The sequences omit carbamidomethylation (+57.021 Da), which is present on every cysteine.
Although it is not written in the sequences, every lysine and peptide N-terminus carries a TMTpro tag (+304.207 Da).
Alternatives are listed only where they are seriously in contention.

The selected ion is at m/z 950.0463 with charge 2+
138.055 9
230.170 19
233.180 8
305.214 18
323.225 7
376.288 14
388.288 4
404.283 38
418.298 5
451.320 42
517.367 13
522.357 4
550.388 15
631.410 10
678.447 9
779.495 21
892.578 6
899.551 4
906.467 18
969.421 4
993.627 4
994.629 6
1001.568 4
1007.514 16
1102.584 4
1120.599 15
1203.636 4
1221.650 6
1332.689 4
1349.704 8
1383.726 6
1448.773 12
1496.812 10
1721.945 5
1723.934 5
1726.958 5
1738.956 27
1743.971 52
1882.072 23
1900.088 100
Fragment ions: 305.21 = intact tag, 376.29 = a1, 404.28 = b1, 451.32 = y1, 517.37 = b2, 550.39 = y2, 631.41 = b3, 678.45 = y3, 779.50 = y4, 892.58 = y5, 906.47 = b5, 993.63 = y6, 1007.51 = b6, 1102.58 = b7-H2O, 1120.60 = b7, 1203.64 = b8-H2O, 1221.65 = b8, 1332.69 = b9-NH3, 1349.70 = b9, 1448.77 = b10
Candidate: VLNCDTITQVK (99%)
Calculated monoisotopic mass: 1898.0792 Da
Mass error: -0.6 ppm
Matched intensity: 47%
Cleavages seen: 9 of 10
Residues whose order the peaks leave open: C4-D5

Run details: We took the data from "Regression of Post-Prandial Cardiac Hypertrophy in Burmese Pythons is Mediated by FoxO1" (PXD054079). Source species: Python bivittatus. Digestion: trypsin. Instrument for these spectra: Q Exactive HF-X. The software merged each recognised isotope cluster into one peak at charge 1.